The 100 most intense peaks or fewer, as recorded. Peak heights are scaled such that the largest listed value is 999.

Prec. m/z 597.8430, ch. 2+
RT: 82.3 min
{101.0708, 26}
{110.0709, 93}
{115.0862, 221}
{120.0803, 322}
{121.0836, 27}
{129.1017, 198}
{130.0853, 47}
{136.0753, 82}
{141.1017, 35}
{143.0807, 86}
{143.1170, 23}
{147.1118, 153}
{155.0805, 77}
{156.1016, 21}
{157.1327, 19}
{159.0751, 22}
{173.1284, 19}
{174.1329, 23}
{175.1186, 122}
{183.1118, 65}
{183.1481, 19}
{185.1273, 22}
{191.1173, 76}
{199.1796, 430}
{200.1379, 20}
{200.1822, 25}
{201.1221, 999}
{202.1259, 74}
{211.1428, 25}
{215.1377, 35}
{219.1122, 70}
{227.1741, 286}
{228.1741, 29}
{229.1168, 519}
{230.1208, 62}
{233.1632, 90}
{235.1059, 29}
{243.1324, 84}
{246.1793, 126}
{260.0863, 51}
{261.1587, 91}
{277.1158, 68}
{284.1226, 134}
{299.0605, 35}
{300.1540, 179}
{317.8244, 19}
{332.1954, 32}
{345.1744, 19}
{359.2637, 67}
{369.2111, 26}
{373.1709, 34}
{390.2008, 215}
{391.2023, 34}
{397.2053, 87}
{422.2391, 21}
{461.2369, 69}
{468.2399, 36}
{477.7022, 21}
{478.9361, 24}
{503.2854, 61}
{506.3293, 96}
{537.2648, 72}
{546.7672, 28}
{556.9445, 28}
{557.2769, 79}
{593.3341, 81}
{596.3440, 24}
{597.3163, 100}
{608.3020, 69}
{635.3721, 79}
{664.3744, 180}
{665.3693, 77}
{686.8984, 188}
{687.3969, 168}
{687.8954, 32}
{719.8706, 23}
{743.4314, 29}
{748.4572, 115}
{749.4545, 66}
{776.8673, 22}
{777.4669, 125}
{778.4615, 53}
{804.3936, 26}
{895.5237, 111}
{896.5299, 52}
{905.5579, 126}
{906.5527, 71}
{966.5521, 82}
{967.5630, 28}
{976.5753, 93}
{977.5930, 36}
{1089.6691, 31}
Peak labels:
147.1118	y1 +K
246.1793	y2 +V
359.2637	y3 +I
506.3293	y4 +F
635.3721	y5 +E
748.4572	y6 +L
895.5237	y7 +F
966.5521	y8 +A
229.1168	b2 +DL
300.1540	b3 +A
129.1017	y1-18
130.0853	y1-17
201.1221	a2
332.1954	int. LAF
390.2008	int. FLE
461.2369	int. AFLE
503.2854	int. LEFI
537.2648	int. FLEF
120.0803	immonium F
121.0836	immonium F M+1
202.1259	a2 M+1
230.1208	b2 M+1
391.2023	int. FLE M+1
749.4545	y6 M+1
896.5299	y7 M+1
967.5630	y8 M+1
Sequence: DLAFLEFIVK [0.99]
Chemical formula: C59H91N11O15
Calculated mass: 1193.6696 Da
Mass error: +1.5 ppm
Explained intensity: 46%
Bonds covered: 8 of 9
Source protein: LD47550p (Dmel\CG1671, Q7JQT9)
Taxon: Drosophila melanogaster
Precursor neutral mass: 1193.671 Da
Order not shown by the fragments: D1-L2

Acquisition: Sample from Drosophila melanogaster. The study asks how piRNA precursors from dual-strand clusters in Drosophila ovaries are exported from the nucleus, and identifies Bootlegger and Nxf3 as required factors. Nxf3 was immunoprecipitated from wild-type ovaries and its co-purifying proteins were identified by mass spectrometry. Sample conditions: strain: w1118; material: ovary; genotype: wild type (control); time: 3-5 days old; treatment: Nxf3 immunoprecipitation; extract: anti-Nxf3 immunoprecipitate, on-bead trypsin digest. Digestion enzyme: trypsin. MS2 spectra: HCD, acquired on Q Exactive HF.